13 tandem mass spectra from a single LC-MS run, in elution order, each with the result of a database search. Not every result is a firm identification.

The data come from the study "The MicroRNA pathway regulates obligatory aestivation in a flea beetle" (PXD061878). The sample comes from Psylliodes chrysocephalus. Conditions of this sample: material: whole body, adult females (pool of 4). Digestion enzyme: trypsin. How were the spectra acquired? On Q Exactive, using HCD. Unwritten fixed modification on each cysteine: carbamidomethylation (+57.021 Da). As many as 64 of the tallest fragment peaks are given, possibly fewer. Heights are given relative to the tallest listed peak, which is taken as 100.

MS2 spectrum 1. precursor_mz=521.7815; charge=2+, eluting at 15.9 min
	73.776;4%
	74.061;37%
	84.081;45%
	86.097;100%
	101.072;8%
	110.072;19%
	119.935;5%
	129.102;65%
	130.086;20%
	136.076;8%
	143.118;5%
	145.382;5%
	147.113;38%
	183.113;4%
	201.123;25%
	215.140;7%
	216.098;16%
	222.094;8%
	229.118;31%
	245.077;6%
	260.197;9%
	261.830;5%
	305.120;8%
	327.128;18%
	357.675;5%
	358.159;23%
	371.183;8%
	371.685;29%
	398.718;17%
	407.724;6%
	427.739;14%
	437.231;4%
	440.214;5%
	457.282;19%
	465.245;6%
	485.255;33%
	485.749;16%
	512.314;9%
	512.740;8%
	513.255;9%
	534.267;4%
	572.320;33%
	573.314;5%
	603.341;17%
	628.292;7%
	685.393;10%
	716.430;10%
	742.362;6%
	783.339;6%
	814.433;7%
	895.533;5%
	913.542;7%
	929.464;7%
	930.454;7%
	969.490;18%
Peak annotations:
84.081 imm. K-NH3
86.097 imm. L/I
129.102 y1-H2O
130.086 y1-NH3
147.113 y1
201.123 a2
229.118 b2
245.077 internal DE
358.159 b3
398.718 y7-H2O++
407.724 y7++
440.214 b8-NH3++
457.282 y4
465.245 y8++
572.320 y5
685.393 y6
814.433 y7
929.464 y8
Matches:
1) LDELDGRPK (98%)
Mods: none; Elemental formula: C44H75N13O16

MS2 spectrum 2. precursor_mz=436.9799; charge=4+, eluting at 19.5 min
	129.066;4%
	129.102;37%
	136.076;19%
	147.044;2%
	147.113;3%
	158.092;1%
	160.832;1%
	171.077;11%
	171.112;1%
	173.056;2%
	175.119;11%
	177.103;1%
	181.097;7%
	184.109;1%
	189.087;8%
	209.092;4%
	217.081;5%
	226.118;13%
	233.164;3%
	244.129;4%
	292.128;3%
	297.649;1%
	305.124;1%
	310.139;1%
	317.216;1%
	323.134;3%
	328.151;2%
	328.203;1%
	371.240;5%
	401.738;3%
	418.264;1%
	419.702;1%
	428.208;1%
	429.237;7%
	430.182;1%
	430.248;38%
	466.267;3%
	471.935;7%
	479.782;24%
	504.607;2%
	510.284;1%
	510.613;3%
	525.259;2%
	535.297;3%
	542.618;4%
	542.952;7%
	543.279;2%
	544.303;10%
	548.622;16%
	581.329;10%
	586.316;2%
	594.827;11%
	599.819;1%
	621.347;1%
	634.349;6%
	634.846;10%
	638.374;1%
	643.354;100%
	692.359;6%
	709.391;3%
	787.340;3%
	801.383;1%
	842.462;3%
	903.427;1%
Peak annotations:
158.092 y1-NH3
175.119 y1
189.087 a2
217.081 b2
244.129 internal DK
310.139 internal PTE-H2O
328.151 internal PTE
328.203 y5++
371.240 y3
401.738 y6++
429.237 y11+++
430.248 y7++
471.935 y12+++
479.782 y8++
510.284 y13+++
535.297 y9-H2O++
544.303 y9++
548.622 y14+++
586.316 y10-NH3++
594.827 y10++
634.349 y11-H2O++
634.846 y11-NH3++
638.374 y5-NH3
643.354 y11++
787.340 b7
842.462 y7-NH3
Matches:
1) TDDKPTEVGFQRPVR (99%)
Mods: none; Elemental formula: C75H121N23O25

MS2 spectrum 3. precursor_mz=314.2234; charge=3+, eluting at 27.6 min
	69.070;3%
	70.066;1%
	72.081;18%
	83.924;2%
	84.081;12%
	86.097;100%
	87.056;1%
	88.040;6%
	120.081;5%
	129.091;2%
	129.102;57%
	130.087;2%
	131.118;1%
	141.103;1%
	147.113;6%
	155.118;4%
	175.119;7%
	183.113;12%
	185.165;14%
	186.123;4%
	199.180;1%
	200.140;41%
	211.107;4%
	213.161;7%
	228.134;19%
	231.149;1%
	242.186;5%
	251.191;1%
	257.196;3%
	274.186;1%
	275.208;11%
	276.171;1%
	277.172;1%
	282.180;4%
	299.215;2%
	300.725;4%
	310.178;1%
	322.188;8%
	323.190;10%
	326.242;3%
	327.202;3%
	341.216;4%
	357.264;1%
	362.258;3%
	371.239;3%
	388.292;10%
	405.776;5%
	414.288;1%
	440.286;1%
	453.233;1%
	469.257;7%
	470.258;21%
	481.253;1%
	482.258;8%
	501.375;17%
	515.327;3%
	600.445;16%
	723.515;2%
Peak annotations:
72.081 imm. V
84.081 imm. K-NH3
86.097 imm. L/I
129.102 y1-H2O
130.087 y1-NH3
147.113 y1
199.180 a2
228.134 internal IGG
251.191 y4++
257.196 y2-H2O
275.208 y2
300.725 y5++
326.242 internal VLL
327.202 internal IGGV
341.216 b4
388.292 y3
405.776 y8-NH3++
414.288 y8++
440.286 b5
501.375 y4
600.445 y5
Matches:
1) LIGGVLLKK (99%)
Mods: none; Elemental formula: C45H85N11O10

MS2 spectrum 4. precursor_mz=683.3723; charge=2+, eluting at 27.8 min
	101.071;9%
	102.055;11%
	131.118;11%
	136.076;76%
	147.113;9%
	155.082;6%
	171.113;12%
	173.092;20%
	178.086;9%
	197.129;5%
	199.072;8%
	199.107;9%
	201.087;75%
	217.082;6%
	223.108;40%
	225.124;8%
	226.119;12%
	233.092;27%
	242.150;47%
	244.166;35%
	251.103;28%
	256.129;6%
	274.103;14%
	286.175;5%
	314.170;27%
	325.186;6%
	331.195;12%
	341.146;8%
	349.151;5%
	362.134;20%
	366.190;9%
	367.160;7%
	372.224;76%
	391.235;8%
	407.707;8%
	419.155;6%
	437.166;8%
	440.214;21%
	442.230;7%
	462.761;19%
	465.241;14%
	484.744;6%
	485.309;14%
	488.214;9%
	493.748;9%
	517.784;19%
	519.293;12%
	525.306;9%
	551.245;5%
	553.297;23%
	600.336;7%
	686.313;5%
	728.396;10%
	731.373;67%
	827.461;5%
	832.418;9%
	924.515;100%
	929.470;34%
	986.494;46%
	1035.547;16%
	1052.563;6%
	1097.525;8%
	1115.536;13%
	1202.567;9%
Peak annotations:
101.071 imm. Q
102.055 imm. E
147.113 y1
173.092 a2
201.087 b2
286.175 a3
314.170 b3
325.186 internal QPV
372.224 y3
440.214 internal PVQD
442.230 b4
462.761 y8++
485.309 y4
517.784 y9-H2O++
553.297 internal PVQDI
600.336 y5
728.396 y6
827.461 y7
924.515 y8
1035.547 y9-NH3
1052.563 y9
Matches:
1) AEIQPVQDIPQK (99%)
Mods: none; Elemental formula: C60H100N16O20
Probable second peptide in the scan: YSEGPTPDQFPK (2+), giving y2 244.166, b2 251.103, y3 391.235, b4 437.166, y4 519.293, y6 731.373, y7 832.418, y8 929.470, y9 986.494, y10 1115.536, y11 1202.567

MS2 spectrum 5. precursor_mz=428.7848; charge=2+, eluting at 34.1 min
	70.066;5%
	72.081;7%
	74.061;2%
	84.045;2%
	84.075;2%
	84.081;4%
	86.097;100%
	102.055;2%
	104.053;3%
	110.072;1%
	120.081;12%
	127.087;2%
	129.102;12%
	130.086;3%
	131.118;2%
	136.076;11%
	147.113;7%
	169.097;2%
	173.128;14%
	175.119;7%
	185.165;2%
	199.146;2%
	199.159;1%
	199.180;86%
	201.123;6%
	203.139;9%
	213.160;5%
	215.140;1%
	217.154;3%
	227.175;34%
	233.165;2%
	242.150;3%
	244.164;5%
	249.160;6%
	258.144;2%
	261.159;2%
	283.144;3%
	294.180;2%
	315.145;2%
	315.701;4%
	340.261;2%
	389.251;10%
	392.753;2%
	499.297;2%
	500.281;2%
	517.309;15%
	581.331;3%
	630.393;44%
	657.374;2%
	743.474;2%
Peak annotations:
74.061 imm. T
84.045 imm. Q-NH3
86.097 imm. L/I
175.119 y1
199.180 a2
215.140 internal TL
227.175 b2
242.150 internal LQ
315.701 y5++
340.261 b3
389.251 y3
499.297 y4-H2O
500.281 y4-NH3
517.309 y4
630.393 y5
743.474 y6
Matches:
1) LILQTLR (50%)
2) LIIQTLR (50%)

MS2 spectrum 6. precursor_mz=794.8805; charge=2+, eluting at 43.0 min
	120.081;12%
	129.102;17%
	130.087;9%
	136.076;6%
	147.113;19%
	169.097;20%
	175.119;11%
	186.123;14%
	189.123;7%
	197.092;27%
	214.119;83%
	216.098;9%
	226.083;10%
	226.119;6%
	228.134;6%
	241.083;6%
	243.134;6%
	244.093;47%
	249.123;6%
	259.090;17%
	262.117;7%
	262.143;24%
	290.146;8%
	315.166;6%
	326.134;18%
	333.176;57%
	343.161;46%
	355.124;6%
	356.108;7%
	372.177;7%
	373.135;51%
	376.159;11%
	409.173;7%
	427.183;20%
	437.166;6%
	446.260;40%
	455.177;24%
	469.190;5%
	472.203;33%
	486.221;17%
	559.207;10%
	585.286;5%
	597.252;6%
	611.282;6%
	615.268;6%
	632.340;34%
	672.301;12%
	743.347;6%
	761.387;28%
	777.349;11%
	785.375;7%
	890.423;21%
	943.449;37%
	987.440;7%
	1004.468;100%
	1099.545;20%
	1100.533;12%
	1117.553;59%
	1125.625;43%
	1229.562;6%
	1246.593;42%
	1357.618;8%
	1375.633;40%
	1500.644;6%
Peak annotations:
129.102 y1-H2O
130.087 y1-NH3
147.113 y1
186.123 a2
197.092 b2-NH3
214.119 b2
216.098 internal NE-CO
226.083 internal NE-H2O
228.134 internal IN
241.083 internal EE-H2O
243.134 internal EI
244.093 internal NE
259.090 internal EE
262.143 y2
315.166 a3
326.134 b3-NH3
333.176 y3
343.161 b3
355.124 internal NEE-H2O
372.177 internal EEI
373.135 internal NEE
446.260 y4
455.177 b4-NH3
472.203 b4
486.221 internal NEEI
585.286 b5
632.340 y5
761.387 y6
890.423 y7
987.440 y8-NH3
1004.468 y8
1099.545 y9-H2O
1100.533 y9-NH3
1117.553 y9
1229.562 y10-NH3
1246.593 y10
1357.618 y11-H2O
1375.633 y11
Matches:
1) VNEEINEEWLADK (99%)
Mods: none; Elemental formula: C69H105N17O26

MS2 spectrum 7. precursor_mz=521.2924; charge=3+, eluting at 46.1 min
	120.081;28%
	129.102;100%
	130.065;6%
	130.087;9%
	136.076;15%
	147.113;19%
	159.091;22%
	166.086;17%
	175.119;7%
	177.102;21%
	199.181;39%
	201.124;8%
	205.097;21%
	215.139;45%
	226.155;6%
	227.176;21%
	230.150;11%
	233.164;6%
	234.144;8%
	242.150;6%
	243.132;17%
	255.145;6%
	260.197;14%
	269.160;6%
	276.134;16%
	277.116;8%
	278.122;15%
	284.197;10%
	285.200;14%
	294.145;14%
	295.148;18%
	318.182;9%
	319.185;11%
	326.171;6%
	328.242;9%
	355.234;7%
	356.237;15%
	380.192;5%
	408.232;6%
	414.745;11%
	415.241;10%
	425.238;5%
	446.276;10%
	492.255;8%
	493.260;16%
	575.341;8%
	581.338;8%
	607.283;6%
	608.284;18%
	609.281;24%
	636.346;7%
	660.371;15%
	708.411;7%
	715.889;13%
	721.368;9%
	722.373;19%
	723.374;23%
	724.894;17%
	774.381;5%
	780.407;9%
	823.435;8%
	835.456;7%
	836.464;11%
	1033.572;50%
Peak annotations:
129.102 y1-H2O
130.087 y1-NH3
136.076 imm. Y
147.113 y1
159.091 imm. W
215.139 a2
243.132 b2
260.197 y2
326.171 internal PID
425.238 internal PIDV
446.276 y3
581.338 y9++
660.371 y11++
708.411 y5
715.889 y12-H2O++
724.894 y12++
774.381 internal PIDVYW
823.435 y6
1033.572 y8
Matches:
1) IEGTKPIDVYWLK (99%)
Mods: none; Elemental formula: C75H116N16O20

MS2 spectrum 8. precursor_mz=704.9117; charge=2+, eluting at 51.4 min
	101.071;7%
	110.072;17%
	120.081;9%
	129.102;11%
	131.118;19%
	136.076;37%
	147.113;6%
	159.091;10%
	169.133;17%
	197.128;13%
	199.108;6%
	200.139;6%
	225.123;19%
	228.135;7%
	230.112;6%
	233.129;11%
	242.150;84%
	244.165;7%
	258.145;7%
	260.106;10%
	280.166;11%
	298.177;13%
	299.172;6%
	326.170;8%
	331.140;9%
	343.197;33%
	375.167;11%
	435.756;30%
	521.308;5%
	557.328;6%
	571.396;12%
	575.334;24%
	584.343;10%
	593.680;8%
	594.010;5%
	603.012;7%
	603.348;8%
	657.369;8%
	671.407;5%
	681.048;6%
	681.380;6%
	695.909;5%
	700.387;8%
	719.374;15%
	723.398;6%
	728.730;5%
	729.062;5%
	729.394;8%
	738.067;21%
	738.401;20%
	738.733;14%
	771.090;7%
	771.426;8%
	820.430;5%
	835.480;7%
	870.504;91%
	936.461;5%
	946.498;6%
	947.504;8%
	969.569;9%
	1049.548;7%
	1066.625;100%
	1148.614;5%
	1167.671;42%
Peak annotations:
101.071 imm. Q
169.133 internal PV-CO
197.128 internal PV
199.108 internal TP
225.123 b2-NH3
230.112 internal QT
242.150 b2
280.166 internal TPV-H2O
298.177 internal TPV
326.170 b3-NH3
343.197 b3
435.756 y8++
521.308 b5-H2O
571.396 y5
575.334 y11-H2O++
584.343 y11++
695.909 prec-H2O++
723.398 b7
870.504 y8
969.569 y9
1066.625 y10
1167.671 y11
Matches:
1) LQTPVPSDIVIAR (99%)
Mods: none; Elemental formula: C63H109N17O19

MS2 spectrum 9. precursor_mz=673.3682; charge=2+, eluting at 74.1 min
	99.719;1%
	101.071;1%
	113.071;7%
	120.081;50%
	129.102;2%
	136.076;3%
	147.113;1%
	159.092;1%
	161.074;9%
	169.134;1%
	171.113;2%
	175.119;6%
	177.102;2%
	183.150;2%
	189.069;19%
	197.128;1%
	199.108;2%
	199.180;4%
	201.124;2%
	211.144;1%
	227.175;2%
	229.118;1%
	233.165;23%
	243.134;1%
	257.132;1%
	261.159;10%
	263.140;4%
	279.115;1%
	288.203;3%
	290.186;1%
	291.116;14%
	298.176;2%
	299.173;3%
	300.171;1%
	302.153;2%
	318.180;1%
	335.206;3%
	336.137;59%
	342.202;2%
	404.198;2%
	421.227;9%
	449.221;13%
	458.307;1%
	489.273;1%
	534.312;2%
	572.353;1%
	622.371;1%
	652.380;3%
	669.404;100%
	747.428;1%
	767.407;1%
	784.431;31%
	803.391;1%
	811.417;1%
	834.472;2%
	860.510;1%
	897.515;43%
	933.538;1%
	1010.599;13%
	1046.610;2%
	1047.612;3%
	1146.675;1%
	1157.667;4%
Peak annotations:
120.081 imm. F
161.074 a2
171.113 internal GI
175.119 y1
189.069 b2
199.180 internal II-CO
201.124 internal ID-CO
227.175 internal II
229.118 internal ID
233.165 internal FI-CO
261.159 internal FI
279.115 internal MF
288.203 y2
335.206 y6++
336.137 b3
342.202 internal IID
421.227 a4
449.221 b4
458.307 y4
489.273 internal FIID
572.353 y5
652.380 y6-NH3
669.404 y6
767.407 y7-NH3
784.431 y7
897.515 y8
1010.599 y9
1157.667 y10
Matches:
1) GMFIIDPNGILR (99%)
Mods: none; Elemental formula: C61H100N16O16S

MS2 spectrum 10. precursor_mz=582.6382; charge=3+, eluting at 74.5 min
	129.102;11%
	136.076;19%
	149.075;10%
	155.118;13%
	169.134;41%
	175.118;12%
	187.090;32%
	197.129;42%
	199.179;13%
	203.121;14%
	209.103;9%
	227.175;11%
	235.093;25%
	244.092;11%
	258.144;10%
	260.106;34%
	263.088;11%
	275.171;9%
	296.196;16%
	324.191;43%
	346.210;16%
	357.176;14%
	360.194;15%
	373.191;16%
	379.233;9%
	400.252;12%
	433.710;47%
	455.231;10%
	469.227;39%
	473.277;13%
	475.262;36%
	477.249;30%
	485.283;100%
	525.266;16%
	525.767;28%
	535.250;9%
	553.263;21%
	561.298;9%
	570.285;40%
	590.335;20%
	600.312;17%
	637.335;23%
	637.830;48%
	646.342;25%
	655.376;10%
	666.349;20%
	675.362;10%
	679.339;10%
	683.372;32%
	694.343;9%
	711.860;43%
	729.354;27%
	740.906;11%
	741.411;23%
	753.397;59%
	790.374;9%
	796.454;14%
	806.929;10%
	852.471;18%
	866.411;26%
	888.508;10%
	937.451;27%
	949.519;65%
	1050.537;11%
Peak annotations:
175.118 y1
197.129 a2
199.179 internal LL-CO
209.103 internal AH
227.175 internal LL
260.106 internal MQ
296.196 a3
324.191 b3
373.191 internal MQL
433.710 y7++
455.231 b4
469.227 y8++
485.283 y4
525.767 y9++
600.312 y5
637.335 y11-H2O++
637.830 y11-NH3++
646.342 y11++
679.339 b6-NH3
711.860 y12++
729.354 y6
866.411 y7
937.451 y8
1050.537 y9
Matches:
1) [Gln->pyro-Glu]-QLVMQLLAHEDPNVR (99%)
Mods: cyclisation to pyroglutamate on the N-terminus; Elemental formula: C76H124N22O23S

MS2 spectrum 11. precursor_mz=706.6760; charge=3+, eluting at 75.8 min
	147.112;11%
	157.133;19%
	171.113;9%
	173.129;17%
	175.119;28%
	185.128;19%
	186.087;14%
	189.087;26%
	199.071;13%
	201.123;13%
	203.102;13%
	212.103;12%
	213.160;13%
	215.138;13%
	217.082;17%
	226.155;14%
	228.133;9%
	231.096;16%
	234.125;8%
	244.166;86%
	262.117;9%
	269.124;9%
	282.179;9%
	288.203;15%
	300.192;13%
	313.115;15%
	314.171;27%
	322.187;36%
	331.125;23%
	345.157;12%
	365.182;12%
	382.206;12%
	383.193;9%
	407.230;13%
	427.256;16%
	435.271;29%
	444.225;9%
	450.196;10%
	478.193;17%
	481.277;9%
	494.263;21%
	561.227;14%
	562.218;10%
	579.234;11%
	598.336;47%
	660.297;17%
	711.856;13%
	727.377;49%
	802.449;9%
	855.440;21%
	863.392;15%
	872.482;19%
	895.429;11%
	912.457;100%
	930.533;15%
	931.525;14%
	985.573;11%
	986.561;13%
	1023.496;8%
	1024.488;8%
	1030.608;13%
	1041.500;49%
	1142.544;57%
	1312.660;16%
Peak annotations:
171.113 internal GL
173.129 internal TV-CO
175.119 y1
186.087 internal QG
189.087 a2
199.071 b2-H2O
201.123 internal TV
203.102 internal TE-CO
215.138 internal LT
217.082 b2
228.133 internal VQ
231.096 internal TE
234.125 internal NF-CO
262.117 internal NF
313.115 b3-H2O
322.187 y2
331.125 b3
435.271 y3
450.196 a4
478.193 b4
561.227 b5-H2O
562.218 b5-NH3
598.336 y4
660.297 b6-H2O
711.856 y12-H2O++
727.377 y5
855.440 y6
863.392 b8
895.429 y7-NH3
912.457 y7
1023.496 y8-H2O
1041.500 y8
1142.544 y9
1312.660 y11
Matches:
1) DTNFTVQGLTEGQEYLFR (99%)
Mods: none; Elemental formula: C94H140N24O32

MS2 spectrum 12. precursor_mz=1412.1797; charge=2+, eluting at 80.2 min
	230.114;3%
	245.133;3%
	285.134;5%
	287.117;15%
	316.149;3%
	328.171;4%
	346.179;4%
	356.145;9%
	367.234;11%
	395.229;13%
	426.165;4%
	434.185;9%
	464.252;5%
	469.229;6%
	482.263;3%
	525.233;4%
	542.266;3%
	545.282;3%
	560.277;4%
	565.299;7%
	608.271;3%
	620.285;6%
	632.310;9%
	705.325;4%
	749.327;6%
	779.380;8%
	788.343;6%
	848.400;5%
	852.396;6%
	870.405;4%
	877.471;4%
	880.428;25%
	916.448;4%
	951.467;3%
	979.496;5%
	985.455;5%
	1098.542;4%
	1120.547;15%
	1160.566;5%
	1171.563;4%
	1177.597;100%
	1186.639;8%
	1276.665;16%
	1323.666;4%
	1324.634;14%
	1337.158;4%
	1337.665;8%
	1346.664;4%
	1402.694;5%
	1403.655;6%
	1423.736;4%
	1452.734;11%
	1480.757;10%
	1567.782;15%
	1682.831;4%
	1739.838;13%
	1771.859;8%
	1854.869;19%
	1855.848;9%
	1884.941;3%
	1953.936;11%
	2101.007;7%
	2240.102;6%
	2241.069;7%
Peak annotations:
245.133 b2
316.149 internal TVD
328.171 b3-H2O
346.179 b3
426.165 internal DYF
525.233 internal VDYF
542.266 b5-H2O
545.282 y4
560.277 b5
632.310 y5
705.325 b6-H2O
779.380 y6
852.396 b7-H2O
870.405 b7
880.428 y7
951.467 b8-H2O
979.496 y8
1160.566 y10-NH3
1177.597 y10
1276.665 y11
1403.655 prec-NH3++
1423.736 y12
1480.757 y13
1567.782 y14
1682.831 y15
1739.838 y16
1854.869 y17
1953.936 y18
2101.007 y19
Matches:
1) LMTVDYFVDGDSGFVPTVTFSNQQR (90%)
Mods: none; Elemental formula: C126H187N31O41S

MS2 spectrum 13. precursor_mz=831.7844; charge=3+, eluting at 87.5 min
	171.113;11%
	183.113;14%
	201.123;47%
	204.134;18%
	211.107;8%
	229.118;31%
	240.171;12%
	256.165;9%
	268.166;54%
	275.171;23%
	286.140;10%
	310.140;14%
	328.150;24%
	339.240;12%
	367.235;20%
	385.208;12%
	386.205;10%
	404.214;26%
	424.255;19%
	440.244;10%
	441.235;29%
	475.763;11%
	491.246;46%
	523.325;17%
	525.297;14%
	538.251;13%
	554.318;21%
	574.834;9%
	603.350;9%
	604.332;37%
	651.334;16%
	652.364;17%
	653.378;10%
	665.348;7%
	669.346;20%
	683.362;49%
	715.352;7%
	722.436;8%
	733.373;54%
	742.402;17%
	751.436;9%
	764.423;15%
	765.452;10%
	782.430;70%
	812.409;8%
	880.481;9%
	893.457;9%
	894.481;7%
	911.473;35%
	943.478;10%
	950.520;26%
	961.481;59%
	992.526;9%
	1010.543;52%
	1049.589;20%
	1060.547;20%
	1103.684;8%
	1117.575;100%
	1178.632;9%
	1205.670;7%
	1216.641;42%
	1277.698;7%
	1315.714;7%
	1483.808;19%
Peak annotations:
171.113 internal AV
201.123 a2
204.134 y2
211.107 b2-H2O
229.118 b2
256.165 internal VVG
268.166 internal VPA
275.171 y3
286.140 internal GVE
310.140 internal PTE-H2O
328.150 internal PTE
367.235 internal VPAV
385.208 internal VGVE
386.205 y4-H2O
404.214 y4
424.255 internal PAVVG
441.235 internal PTEL
491.246 y5
523.325 internal PAVVGV
538.251 b5-H2O
554.318 internal PTELL
604.332 y6
651.334 b6-H2O
669.346 b6
683.362 internal PTELLE
733.373 y7
742.402 y15++
764.423 b7-H2O
782.430 b7
893.457 b8-H2O
911.473 b8
943.478 y9-H2O
961.481 y9
992.526 b9-H2O
1010.543 b9
1060.547 y10
1117.575 y11
1178.632 b11
1216.641 y12
1277.698 b12
1315.714 y13
1483.808 y15
Matches:
1) EVPTELLEVPAVVGVEVELSEAGK (99%)
Mods: none; Elemental formula: C111H185N25O39